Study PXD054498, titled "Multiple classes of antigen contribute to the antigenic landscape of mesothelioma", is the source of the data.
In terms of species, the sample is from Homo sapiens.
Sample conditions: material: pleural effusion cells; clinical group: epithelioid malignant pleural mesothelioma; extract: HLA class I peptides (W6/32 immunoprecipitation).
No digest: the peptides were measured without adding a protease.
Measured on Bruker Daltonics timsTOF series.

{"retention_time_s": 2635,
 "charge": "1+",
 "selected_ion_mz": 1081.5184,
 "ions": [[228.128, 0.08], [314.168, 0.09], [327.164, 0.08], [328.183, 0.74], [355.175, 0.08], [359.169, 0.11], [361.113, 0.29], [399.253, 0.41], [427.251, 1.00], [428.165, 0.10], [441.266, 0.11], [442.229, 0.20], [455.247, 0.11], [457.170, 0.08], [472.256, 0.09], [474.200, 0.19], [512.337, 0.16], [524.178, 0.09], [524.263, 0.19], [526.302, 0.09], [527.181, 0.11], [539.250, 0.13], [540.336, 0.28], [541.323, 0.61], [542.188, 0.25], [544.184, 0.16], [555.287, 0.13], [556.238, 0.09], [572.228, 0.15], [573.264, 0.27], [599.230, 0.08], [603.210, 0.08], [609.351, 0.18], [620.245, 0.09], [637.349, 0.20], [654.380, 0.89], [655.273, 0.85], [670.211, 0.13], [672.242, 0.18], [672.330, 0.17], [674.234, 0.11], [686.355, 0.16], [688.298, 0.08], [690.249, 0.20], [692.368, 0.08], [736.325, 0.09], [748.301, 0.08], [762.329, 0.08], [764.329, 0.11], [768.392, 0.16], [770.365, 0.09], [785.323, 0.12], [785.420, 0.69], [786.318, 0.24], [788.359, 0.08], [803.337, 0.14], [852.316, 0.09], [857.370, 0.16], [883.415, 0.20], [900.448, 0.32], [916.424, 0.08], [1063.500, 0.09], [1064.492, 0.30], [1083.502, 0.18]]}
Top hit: IVDVINMDY [99%]
Molecular formula: C48H76N10O16S | Precursor error: -4.6 ppm | Bonds covered: 6 of 8 | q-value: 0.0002 | Measured neutral mass: 1080.511 Da
Peak assignments: 314.17 (VDV internal), 328.18 (b3), 359.17 (INM internal), 361.11 (NMD internal), 399.25 (a4), 427.25 (b4), 442.23 (DVIN internal), 474.20 (INMD internal), 512.34 (a5), 524.18 (y4-H2O), 540.34 (b5), 542.19 (y4), 637.35 (b6-NH3), 654.38 (b6), 655.27 (y5), 736.33 (y6-H2O), 768.39 (b7-NH3), 785.42 (b7), 883.42 (b8-NH3), 900.45 (b8), 1063.50 (parent-H2O), 1064.49 (parent-NH3)